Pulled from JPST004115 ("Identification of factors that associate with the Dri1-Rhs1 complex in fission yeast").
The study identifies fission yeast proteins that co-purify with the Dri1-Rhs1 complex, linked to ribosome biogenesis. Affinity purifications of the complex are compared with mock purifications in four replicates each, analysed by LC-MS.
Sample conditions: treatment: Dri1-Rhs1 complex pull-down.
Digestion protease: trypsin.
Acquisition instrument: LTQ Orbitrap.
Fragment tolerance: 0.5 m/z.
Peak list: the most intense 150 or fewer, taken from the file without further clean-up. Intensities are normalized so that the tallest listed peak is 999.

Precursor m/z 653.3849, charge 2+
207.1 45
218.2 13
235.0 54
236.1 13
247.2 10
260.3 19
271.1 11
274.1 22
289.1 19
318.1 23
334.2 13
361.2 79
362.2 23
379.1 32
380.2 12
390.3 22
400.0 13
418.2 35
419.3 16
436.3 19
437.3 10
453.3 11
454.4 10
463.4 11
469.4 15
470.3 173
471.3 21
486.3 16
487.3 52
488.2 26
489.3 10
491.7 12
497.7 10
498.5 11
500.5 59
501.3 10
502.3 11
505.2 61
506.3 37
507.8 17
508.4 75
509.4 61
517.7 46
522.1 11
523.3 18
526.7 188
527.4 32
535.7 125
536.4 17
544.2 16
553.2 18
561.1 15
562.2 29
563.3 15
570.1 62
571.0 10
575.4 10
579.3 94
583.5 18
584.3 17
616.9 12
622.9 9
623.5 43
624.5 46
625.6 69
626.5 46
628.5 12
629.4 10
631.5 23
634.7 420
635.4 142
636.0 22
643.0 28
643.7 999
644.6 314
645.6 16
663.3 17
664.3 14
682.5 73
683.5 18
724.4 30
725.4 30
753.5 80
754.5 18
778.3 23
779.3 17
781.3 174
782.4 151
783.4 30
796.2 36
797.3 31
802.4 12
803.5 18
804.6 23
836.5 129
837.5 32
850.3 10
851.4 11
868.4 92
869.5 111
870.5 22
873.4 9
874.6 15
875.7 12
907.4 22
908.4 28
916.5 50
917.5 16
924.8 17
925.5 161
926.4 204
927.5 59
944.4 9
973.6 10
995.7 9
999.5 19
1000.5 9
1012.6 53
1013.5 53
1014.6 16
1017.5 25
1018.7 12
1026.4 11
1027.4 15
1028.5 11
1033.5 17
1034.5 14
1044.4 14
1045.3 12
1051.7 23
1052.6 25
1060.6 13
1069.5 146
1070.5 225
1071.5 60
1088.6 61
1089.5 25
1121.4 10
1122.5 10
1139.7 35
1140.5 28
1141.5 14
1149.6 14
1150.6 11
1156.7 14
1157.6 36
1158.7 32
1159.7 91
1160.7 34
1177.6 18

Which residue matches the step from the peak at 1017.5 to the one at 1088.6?
It works out to 71.1, which fits alanine (A) (residue mass 71.0).

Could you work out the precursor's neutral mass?
Subtract 1.00728 from the m/z and multiply the result by 2: 1304.755 Da.

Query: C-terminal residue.
Lysine, written K.

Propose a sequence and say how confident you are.
- RVVDLVAYTAAK (very high)

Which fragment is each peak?
m/z 390.3: y4
m/z 470.3: b4
m/z 471.3: b4+i
m/z 624.5: y6
m/z 682.5: b6
m/z 683.5: b6+i
m/z 753.5: b7
m/z 754.5: b7+i
m/z 836.5: y8
m/z 837.5: y8+i
m/z 916.5: b8
m/z 917.5: b8+i
m/z 1017.5: b9
m/z 1018.7: b9+i
m/z 1070.5: b10-H2O
m/z 1088.6: b10
m/z 1089.5: b10+i
m/z 1159.7: b11
m/z 1160.7: b11+i